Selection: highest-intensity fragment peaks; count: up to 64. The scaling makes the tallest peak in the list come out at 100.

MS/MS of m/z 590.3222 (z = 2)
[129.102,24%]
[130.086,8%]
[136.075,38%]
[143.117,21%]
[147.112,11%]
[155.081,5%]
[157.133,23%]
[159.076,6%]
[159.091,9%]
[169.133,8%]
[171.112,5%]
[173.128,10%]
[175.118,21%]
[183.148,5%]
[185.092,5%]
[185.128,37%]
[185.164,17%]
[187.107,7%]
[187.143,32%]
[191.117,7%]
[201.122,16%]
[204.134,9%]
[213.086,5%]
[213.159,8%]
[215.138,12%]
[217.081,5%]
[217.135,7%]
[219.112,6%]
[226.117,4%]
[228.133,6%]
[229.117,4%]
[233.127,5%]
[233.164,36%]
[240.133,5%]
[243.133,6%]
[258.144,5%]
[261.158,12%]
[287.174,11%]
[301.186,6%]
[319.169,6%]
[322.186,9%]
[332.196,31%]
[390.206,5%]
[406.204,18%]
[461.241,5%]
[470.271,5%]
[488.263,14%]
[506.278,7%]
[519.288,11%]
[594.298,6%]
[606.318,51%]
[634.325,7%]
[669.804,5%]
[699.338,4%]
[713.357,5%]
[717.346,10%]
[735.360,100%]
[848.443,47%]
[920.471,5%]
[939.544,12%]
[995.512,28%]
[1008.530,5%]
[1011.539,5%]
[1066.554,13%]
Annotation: none made
Leading candidate: none found
Measured neutral mass: 1178.630 Da

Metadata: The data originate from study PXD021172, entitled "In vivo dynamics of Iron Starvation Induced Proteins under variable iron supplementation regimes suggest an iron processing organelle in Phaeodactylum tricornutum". In terms of species, the sample is from Phaeodactylum tricornutum. Recorded for this sample: material: cells. Digest: trypsin. MS used: Q Exactive Plus.